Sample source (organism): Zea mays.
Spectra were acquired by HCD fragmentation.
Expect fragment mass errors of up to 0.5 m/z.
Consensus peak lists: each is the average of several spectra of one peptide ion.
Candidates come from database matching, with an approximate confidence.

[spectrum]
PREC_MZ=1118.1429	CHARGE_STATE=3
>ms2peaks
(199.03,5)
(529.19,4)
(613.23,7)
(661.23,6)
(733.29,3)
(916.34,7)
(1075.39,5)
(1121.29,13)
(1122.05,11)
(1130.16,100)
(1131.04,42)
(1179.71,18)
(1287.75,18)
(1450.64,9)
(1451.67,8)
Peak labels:
y4: 529.19
y8: 916.34
y20²⁺: 1130.16
y21²⁺ +V: 1179.71
y23²⁺ +SE: 1287.75
y20-H2O²⁺: 1121.29
b6-H2O: 661.23
b10-H2O: 1075.39
Suggested sequence: DM(ox)SLESVSEVPQNPDQEPDHN(deam)ASEGNQEPR (15%); or DM(ox)SLESVSEVPQN(deam)PDQEPDHNASEGNQEPR (10%); or DM(ox)SLESVSEVPQ(deam)NPDQEPDHNASEGNQEPR (10%); or DM(ox)SLESVSEVPQNPDQ(deam)EPDHNASEGNQEPR (10%)